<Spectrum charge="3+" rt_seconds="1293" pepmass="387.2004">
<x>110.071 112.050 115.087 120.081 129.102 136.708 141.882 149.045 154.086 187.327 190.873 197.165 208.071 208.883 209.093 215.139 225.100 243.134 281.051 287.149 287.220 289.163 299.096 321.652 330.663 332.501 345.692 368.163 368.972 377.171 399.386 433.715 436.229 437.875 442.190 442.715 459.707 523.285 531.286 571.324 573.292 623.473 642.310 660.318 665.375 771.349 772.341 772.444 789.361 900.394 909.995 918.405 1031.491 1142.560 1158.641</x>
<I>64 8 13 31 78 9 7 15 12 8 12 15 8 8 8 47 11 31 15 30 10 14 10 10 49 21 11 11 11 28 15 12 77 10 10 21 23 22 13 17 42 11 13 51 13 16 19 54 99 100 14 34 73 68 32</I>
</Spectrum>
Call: KLEESHNRF [very high]
Elemental formula: C50H78N16O16
Precursor mass error: +1.0 ppm
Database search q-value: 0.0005
Species: Homo sapiens
Stretches of unproven order: N7-F9
Matched peaks:
900.394 → y7-H2O
789.361 → y6
436.229 → y3
1031.491 → y8
110.071 → immonium H
660.318 → y5
330.663 → y5^2+
215.139 → LE-CO internal
573.292 → y4
918.405 → y7
120.081 → immonium F
243.134 → LE internal
287.149 → y4^2+
459.707 → y7^2+
772.341 → y6-NH3
771.349 → y6-H2O
642.310 → y5-H2O
225.100 → SH internal

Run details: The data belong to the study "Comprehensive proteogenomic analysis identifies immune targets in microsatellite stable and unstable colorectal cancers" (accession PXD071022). The biological source of the sample is Homo sapiens. The sample: material: primary tumor tissue (colon); clinical group: mucinous adenocarcinoma; extract: HLA class I peptides (W6/32 immunoprecipitation). Measurement was carried out with no protease digestion. Instrument for these spectra: Orbitrap Ascend.